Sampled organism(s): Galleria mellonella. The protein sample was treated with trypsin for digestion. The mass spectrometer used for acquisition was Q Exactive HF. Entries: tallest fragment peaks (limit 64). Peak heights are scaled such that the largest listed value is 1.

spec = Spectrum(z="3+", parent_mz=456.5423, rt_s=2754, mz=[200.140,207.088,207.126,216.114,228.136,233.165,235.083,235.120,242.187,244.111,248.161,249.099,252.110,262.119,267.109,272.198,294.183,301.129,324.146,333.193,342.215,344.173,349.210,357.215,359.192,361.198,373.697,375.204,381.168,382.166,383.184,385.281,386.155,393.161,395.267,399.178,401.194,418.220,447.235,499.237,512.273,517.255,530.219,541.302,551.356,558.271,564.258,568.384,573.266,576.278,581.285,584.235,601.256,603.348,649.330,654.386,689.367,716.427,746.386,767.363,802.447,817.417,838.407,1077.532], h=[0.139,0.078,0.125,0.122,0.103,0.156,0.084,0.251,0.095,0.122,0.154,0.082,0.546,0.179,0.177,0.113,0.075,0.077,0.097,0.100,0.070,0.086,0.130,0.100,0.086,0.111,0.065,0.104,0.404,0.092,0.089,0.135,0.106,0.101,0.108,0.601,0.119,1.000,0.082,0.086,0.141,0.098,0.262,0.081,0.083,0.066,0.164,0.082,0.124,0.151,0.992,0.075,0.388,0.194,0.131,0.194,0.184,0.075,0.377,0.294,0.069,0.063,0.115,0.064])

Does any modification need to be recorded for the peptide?
No modification to report.

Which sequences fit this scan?
- HNFMAWYGWR, very high

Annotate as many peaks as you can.
m/z 235.083: b2-NH3+
m/z 252.110: b2+
m/z 262.119: NF internal
m/z 301.129: b5++
m/z 344.173: y2-NH3+
m/z 361.198: y2+
m/z 381.168: b3-H2O+
m/z 393.161: NFM internal
m/z 399.178: b3+
m/z 401.194: y3-NH3+
m/z 418.220: y3+
m/z 530.219: b4+
m/z 564.258: y4-NH3+
m/z 573.266: a5+
m/z 581.285: y4+
m/z 584.235: b5-NH3+
m/z 601.256: b5+
m/z 767.363: y5+
m/z 838.407: y6+
Probably co-isolated: VLKLFNLWHEHLPHYTTK (5+, m/z 456.05): y2+ 248.161, y3+ 349.210, y4+ 512.273, y5+ 649.330, y6+ 746.386